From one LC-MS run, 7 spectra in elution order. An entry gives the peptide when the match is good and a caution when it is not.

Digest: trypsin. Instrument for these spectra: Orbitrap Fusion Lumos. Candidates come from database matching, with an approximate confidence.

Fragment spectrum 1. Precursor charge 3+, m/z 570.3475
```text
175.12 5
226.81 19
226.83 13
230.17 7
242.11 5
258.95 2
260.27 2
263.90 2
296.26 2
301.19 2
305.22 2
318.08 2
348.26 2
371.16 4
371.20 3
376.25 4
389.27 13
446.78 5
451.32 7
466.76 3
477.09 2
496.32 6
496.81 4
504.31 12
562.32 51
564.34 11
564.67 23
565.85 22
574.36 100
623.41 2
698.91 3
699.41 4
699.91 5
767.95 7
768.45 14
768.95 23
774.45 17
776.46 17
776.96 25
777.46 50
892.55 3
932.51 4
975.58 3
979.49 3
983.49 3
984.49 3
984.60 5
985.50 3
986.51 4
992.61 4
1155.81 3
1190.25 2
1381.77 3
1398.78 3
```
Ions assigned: 175.12 -> y1 +R, 389.27 -> y4²⁺ +IGK(tmtpro), 892.55 -> y5 +D, 446.78 -> y5²⁺, 574.36 -> y7²⁺ +VR, 376.25 -> b1 +(tmtpro)-A, 562.32 -> b3 +AD, 932.51 -> b6 +VRD, 466.76 -> b6²⁺, 565.85 -> y7-NH3²⁺, 348.26 -> a1, 564.34 -> parent-H2O³⁺, 564.67 -> parent-NH3³⁺, 371.20 -> int(DVR), 305.22 -> whole tag
Rank 1: (tmtpro)-AADVRDIGK(tmtpro)R (leaning, 65%)

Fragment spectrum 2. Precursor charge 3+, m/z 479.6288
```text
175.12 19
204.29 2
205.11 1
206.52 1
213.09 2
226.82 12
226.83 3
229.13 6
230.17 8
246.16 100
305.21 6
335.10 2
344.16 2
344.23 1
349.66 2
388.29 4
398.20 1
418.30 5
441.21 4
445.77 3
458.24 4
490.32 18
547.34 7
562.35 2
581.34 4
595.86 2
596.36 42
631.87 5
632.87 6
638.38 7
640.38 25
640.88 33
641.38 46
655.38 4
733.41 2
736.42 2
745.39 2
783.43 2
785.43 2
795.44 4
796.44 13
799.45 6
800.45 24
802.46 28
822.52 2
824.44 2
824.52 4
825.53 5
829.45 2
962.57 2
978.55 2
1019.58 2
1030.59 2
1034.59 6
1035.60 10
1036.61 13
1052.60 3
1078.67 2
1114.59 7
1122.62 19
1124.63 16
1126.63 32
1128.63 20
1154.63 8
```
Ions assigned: 175.12 -> y1 +R, 246.16 -> y2 +A, 458.24 -> y4 +PD, 445.77 -> y5²⁺ +K(tmtpro), 1019.58 -> y6 +E, 418.30 -> b1 +(tmtpro)-L, 547.34 -> b2 +E, 490.32 -> b3²⁺ +K(tmtpro), 596.36 -> b5²⁺ +PD, 229.13 -> y2-NH3, 344.16 -> y3-NH3, 441.21 -> y4-NH3, 305.21 -> whole tag
Rank 1: (tmtpro)-LEK(tmtpro)PDAR (leaning, 80%)

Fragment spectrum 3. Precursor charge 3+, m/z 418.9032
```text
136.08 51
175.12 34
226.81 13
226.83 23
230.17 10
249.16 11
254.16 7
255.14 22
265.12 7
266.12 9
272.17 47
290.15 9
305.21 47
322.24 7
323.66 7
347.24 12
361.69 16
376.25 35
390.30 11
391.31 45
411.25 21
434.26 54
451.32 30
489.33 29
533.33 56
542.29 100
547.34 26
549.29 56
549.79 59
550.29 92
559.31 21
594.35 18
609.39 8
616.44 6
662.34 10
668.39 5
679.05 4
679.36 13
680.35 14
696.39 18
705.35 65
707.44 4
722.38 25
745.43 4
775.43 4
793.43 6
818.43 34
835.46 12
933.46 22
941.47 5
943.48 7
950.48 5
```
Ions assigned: 175.12 -> y1 +R, 272.17 -> y2 +P, 559.31 -> y4 +MR, 722.38 -> y5 +Y, 361.69 -> y5²⁺, 835.46 -> y6 +L, 533.33 -> b2 +(tmtpro)-DL, 696.39 -> b3 +Y, 254.16 -> y2-H2O, 255.14 -> y2-NH3, 411.25 -> y3-NH3, 542.29 -> y4-NH3, 705.35 -> y5-NH3, 818.43 -> y6-NH3, 668.39 -> a3, 136.08 -> imm. Y, 305.21 -> whole tag
Rank 1: (tmtpro)-DLYMRPR (fairly confident, 90%)

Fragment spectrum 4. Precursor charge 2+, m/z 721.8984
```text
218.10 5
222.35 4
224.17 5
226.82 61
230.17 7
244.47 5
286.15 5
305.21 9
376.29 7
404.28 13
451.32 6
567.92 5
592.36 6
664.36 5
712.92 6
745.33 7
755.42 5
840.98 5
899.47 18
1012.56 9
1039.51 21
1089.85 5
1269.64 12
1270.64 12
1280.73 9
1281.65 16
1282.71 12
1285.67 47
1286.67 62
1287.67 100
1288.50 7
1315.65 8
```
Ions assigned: 1039.51 -> y9, 404.28 -> b1 +(tmtpro)-V, 592.36 -> b3 +TS, 755.42 -> b4 +Y, 899.47 -> b6 +SG, 1012.56 -> b7 +L, 286.15 -> y2-NH3, 376.29 -> a1, 305.21 -> whole tag
Rank 1: (tmtpro)-VTSYSGLQQR (fairly confident, 85%)

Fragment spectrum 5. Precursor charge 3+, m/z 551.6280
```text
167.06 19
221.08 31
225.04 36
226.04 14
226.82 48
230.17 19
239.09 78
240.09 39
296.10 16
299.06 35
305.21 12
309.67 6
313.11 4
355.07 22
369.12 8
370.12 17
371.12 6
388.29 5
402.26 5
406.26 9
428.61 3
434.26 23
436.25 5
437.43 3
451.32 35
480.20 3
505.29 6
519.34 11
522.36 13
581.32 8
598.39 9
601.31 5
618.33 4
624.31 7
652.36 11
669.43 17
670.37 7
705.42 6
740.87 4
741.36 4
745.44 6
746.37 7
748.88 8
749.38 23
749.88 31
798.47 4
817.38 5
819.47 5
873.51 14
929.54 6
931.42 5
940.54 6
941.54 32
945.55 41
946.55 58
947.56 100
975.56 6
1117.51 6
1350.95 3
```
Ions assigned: 402.26 -> y3 +RAR, 618.33 -> y5 +TD, 309.67 -> y5²⁺, 624.31 -> y10²⁺, 406.26 -> b1 +(tmtpro)-T, 519.34 -> b2 +L, 705.42 -> b3 +W, 819.47 -> b4 +N, 601.31 -> y5-NH3, 817.38 -> y7-NH3, 931.42 -> y8-NH3, 1117.51 -> y9-NH3, 305.21 -> whole tag
Rank 1: (tmtpro)-TLWNTDTDRAR (fairly confident, 85%)

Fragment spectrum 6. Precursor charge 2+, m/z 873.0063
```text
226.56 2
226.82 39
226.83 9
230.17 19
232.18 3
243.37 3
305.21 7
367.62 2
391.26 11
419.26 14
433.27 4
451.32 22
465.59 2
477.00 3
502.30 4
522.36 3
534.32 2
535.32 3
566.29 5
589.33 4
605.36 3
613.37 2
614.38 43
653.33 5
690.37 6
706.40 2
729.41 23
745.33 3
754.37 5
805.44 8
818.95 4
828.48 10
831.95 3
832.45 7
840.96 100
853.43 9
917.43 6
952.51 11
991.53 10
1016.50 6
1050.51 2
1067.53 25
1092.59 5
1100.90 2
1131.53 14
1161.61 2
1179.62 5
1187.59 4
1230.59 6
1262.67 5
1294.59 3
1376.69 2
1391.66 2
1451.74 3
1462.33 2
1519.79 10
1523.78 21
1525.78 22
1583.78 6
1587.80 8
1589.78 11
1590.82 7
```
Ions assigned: 451.32 -> y1 +K(tmtpro), 522.36 -> y2 +A, 433.27 -> b1 +(tmtpro)-Q, 534.32 -> b2 +T, 605.36 -> b3 +A, 706.40 -> b4 +T, 305.21 -> whole tag
Rank 1: (tmtpro)-QTATFIEQAK(tmtpro) (doubtful, 30%); alternatively (tmtpro)-QTATFLEQAK(tmtpro) (doubtful, 30%)
Further peaks fit a co-eluting peptide: (tmtpro)-NM(ox)STYVDYK(tmtpro) (2+), giving 566.29 -> b2, 614.38 -> y2, 653.33 -> b3, 729.41 -> y3, 754.37 -> b4, 828.48 -> y4, 917.43 -> b5, 991.53 -> y5, 1016.50 -> b6, 1092.59 -> y6, 1131.53 -> b7, 1179.62 -> y7, 1294.59 -> b8

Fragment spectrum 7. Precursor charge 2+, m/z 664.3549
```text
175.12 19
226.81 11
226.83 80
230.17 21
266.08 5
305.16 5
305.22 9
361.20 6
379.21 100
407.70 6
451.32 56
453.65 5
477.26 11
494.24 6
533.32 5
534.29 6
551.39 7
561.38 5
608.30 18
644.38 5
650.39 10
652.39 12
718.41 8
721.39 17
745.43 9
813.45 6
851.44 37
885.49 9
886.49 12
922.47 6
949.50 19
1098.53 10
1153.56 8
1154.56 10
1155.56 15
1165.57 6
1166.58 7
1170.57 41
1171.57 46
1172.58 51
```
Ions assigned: 175.12 -> y1 +R, 379.21 -> y3 +GF, 494.24 -> y4 +D, 851.44 -> y7 +MLL, 477.26 -> b2 +(tmtpro)-GD, 608.30 -> b3 +M, 721.39 -> b4 +L, 949.50 -> b6 +LD, 305.16 -> y2-NH3, 361.20 -> y3-H2O, 305.22 -> whole tag
Rank 1: (tmtpro)-GDMLLDGFR (fairly confident, 85%)